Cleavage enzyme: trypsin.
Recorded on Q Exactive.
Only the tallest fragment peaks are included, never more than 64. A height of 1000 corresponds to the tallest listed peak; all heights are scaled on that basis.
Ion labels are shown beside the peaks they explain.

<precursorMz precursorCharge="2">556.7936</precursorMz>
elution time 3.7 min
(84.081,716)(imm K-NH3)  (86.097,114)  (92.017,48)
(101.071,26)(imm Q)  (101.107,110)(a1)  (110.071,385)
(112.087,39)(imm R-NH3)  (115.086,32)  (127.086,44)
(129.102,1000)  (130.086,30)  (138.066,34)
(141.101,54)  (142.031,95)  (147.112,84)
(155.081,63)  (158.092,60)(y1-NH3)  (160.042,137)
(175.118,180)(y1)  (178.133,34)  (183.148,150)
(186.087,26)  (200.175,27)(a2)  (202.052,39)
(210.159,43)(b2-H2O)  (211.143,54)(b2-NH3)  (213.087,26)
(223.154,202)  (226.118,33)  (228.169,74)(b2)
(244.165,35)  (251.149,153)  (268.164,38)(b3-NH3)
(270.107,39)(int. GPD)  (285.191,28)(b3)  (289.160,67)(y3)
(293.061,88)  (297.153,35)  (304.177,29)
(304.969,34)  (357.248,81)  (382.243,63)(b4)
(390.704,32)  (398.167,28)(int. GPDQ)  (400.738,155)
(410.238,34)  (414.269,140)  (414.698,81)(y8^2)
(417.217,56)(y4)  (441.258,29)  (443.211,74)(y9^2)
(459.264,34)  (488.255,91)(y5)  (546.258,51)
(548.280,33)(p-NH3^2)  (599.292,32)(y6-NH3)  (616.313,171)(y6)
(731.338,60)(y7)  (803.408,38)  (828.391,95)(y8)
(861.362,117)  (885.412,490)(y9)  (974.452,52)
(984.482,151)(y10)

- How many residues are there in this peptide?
  Residues: 11.

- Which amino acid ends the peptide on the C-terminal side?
  Arginine, i.e. R.

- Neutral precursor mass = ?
  (m/z − 1.00728) × 2 = 1111.573 Da.

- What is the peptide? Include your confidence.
  KVGPDQAQGGR (99%)